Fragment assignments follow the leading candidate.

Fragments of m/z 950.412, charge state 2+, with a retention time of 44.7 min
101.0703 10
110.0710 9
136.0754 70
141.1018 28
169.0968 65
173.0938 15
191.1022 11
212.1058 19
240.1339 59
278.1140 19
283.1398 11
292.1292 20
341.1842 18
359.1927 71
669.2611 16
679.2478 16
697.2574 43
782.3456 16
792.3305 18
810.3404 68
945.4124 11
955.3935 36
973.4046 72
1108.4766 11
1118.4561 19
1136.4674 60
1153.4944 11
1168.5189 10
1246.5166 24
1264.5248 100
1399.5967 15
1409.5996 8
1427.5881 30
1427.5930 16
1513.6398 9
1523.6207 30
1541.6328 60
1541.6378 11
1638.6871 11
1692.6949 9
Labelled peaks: 191.1022 -> y2 +AT; 359.1927 -> y4 +PA; 697.2574 -> b5; 810.3404 -> b6 +L; 973.4046 -> b7 +Y; 1136.4674 -> b8 +Y; 1264.5248 -> b9 +Q; 1427.5881 -> b10 +Y; 1541.6328 -> b11 +N; 1638.6871 -> b12 +P; 173.0938 -> y2-H2O; 341.1842 -> y4-H2O; 679.2478 -> b5-H2O; 792.3305 -> b6-H2O; 955.3935 -> b7-H2O; 1118.4561 -> b8-H2O; 1246.5166 -> b9-H2O; 1523.6207 -> b11-H2O; 1692.6949 -> b13-NH3; 669.2611 -> a5; 782.3456 -> a6; 945.4124 -> a7; 1108.4766 -> a8; 1399.5967 -> a10; 1513.6398 -> a11; 141.1018 -> internal PA-CO; 169.0968 -> internal PA; 240.1339 -> internal PAA; 278.1140 -> internal YN; 283.1398 -> internal NPA; 292.1292 -> internal YQ; 101.0703 -> immonium Q; 110.0710 -> immonium H; 136.0754 -> immonium Y
Match: EEDWHLYYQYNPAAT (prob. 0.99)
Molecular formula: C88H114N20O28; Calculated mass: 1898.8111 Da; Backbone bonds with an ion: 9 of 14; Observed mass: 1898.809 Da; Cleavage: one end was not made by the enzyme; Residues the ladder does not order: E1-H5, A14-T15

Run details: Digestion protease: trypsin.